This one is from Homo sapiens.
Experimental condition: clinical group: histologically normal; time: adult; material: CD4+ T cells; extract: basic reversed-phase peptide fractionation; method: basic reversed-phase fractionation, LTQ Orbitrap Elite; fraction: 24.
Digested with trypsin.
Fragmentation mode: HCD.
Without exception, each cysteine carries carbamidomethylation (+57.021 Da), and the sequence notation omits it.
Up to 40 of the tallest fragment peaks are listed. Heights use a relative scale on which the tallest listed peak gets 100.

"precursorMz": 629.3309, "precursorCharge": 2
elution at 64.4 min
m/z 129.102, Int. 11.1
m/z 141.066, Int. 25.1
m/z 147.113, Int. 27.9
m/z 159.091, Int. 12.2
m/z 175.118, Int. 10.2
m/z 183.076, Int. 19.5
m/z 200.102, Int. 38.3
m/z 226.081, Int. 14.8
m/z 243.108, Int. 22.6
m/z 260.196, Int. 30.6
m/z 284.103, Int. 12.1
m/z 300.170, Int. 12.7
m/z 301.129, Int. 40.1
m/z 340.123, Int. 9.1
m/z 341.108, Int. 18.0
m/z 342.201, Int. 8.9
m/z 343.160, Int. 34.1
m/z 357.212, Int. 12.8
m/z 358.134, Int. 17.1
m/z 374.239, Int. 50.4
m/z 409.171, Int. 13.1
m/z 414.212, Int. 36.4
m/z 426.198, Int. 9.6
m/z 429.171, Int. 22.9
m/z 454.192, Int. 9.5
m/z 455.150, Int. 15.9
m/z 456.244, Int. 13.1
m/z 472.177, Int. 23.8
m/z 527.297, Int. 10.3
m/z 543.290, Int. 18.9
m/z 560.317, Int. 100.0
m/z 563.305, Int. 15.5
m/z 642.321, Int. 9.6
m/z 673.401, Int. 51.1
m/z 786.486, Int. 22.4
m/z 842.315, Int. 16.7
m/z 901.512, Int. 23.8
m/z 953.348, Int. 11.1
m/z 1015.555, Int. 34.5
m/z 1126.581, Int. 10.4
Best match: (+43.01)-AQNDLIWNIK, probability 99%
Monoisotopic mass: 1256.6513 Da; Mass error: -3.2 ppm; Explained intensity: 76%; From protein: Poly [ADP-ribose] polymerase 1 (PARP1, P09874); Protein's organism: Homo sapiens; Neutral mass: 1256.647 Da; Stretches of unproven order: A1-Q2
Ion assignments:
- y1-H2O, 129.102
- y1, 147.113
- W immonium, 159.091
- b2-NH3, 226.081
- b2, 243.108
- y2, 260.196
- internal IW, 300.170
- internal WN, 301.129
- b3-NH3, 340.123
- internal DLI, 342.201
- internal NDL, 343.160
- y3-NH3, 357.212
- internal QND, 358.134
- y3, 374.239
- internal IWN, 414.212
- b4-NH3, 455.150
- internal NDLI, 456.244
- b4, 472.177
- internal LIWN, 527.297
- y4-NH3, 543.290
- y4, 560.317
- y9-H2O 2+, 563.305
- y5, 673.401
- y6, 786.486
- y7, 901.512
- y8, 1015.555
- y9-NH3, 1126.581